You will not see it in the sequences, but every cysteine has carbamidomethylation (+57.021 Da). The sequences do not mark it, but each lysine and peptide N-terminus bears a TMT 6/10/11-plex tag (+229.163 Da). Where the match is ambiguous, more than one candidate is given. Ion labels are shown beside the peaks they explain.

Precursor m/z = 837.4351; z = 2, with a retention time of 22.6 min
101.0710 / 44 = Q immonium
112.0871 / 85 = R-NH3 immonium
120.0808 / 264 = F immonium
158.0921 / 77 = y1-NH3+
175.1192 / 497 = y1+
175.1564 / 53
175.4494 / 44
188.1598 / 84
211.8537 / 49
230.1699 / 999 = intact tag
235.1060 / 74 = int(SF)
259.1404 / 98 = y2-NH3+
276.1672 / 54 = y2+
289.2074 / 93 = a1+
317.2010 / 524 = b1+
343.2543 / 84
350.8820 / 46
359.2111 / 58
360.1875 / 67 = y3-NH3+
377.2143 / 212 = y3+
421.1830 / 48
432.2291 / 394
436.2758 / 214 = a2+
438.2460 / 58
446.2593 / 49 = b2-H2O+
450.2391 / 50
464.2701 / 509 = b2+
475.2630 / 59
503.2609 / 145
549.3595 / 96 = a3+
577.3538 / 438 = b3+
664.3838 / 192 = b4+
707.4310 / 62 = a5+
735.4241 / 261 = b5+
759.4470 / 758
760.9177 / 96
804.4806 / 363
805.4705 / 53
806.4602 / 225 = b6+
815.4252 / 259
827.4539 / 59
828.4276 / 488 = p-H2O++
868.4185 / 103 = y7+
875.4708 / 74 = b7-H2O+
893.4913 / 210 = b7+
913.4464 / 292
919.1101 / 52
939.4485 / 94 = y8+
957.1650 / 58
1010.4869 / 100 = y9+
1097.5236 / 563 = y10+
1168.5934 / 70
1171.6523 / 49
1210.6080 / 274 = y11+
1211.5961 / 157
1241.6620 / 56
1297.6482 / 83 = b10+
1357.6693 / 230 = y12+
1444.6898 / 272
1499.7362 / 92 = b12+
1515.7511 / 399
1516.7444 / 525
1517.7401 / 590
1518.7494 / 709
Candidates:
* SFISAASFQETTR [0.99]
Molecular formula: C71[13C]4H117N18[15N]O24; Mass error: -4.0 ppm; Share of listed intensity explained: 55%; Cleavages seen: 10 of 12; Residues the ladder does not order: F8-E10

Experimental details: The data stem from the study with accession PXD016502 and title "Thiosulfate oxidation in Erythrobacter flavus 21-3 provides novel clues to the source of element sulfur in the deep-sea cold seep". The sample under study is from Qipengyuania flava. Protease: trypsin. For these measurements the instrument was Q Exactive Plus and fragmentation was done by HCD.